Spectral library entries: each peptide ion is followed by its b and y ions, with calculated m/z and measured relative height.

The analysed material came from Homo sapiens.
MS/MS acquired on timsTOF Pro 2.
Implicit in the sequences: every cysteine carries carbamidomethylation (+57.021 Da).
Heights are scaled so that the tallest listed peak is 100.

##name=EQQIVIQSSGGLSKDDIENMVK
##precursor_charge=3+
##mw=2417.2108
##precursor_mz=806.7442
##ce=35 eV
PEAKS
• mz 258.108 | i 100 | id b2
• mz 386.167 | i 49 | id b3
• mz 482.226 | i 42 | id y8^2+
• mz 491.265 | i 37 | id y4
• mz 499.251 | i 83 | id b4
• mz 546.274 | i 13 | id y9^2+
• mz 589.790 | i 87 | id y10^2+
• mz 598.320 | i 74 | id b5
• mz 620.307 | i 24 | id y5
• mz 646.332 | i 54 | id y11^2+
• mz 674.842 | i 29 | id y12^2+
• mz 703.353 | i 10 | id y13^2+
• mz 711.404 | i 63 | id b6
• mz 733.391 | i 26 | id y6
• mz 746.869 | i 39 | id y14^2+
• mz 790.385 | i 95 | id y15^2+
• mz 839.462 | i 12 | id b7
• mz 848.418 | i 11 | id y7
• mz 854.415 | i 44 | id y16^2+
• mz 910.957 | i 94 | id y17^2+
• mz 926.494 | i 55 | id b8
• mz 960.491 | i 90 | id y18^2+
• mz 963.445 | i 79 | id y8
• mz 1017.033 | i 65 | id y19^2+
• mz 1081.062 | i 100 | id y20^2+
• mz 1091.540 | i 19 | id y9
• mz 1178.572 | i 41 | id y10
• mz 1348.678 | i 32 | id y12
• mz 1405.699 | i 21 | id y13
• mz 1492.731 | i 29 | id y14

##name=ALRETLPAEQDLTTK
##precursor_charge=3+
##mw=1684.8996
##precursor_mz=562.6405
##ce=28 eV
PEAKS
• mz 286.164 | i 9 | id b5^2+
• mz 341.230 | i 10 | id b3
• mz 349.208 | i 9 | id y3
• mz 391.232 | i 42 | id b7^2+
• mz 417.714 | i 29 | id y7^2+
• mz 462.292 | i 22 | id y4
• mz 491.272 | i 8 | id b9^2+
• mz 501.759 | i 57 | id y9^2+
• mz 555.301 | i 19 | id b10^2+
• mz 558.301 | i 17 | id y10^2+
• mz 571.320 | i 51 | id b5
• mz 577.319 | i 18 | id y5
• mz 669.357 | i 3 | id b12^2+
• mz 684.404 | i 100 | id b6
• mz 705.378 | i 23 | id y6
• mz 781.457 | i 16 | id b7
• mz 807.938 | i 7 | id y14^2+
• mz 834.420 | i 21 | id y7
• mz 852.494 | i 28 | id b8
• mz 905.457 | i 26 | id y8
• mz 981.536 | i 18 | id b9
• mz 1002.510 | i 41 | id y9

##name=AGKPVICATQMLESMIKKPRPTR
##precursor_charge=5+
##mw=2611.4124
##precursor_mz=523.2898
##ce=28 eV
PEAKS
• mz 313.690 | i 94 | id y5^2+
• mz 363.702 | i 46 | id b7^2+
• mz 373.219 | i 36 | id y3
• mz 441.785 | i 73 | id y7^2+
• mz 453.282 | i 95 | id b5
• mz 498.327 | i 100 | id y8^2+
• mz 563.848 | i 44 | id y9^2+
• mz 566.366 | i 80 | id b6
• mz 607.364 | i 69 | id y10^2+
• mz 671.885 | i 66 | id y11^2+
• mz 726.397 | i 10 | id b7
• mz 728.427 | i 78 | id y12^2+
• mz 793.947 | i 96 | id y13^2+
• mz 797.434 | i 81 | id b8
• mz 857.976 | i 52 | id y14^2+
• mz 882.563 | i 27 | id y7
• mz 908.500 | i 31 | id y15^2+
• mz 1455.846 | i 10 | id y12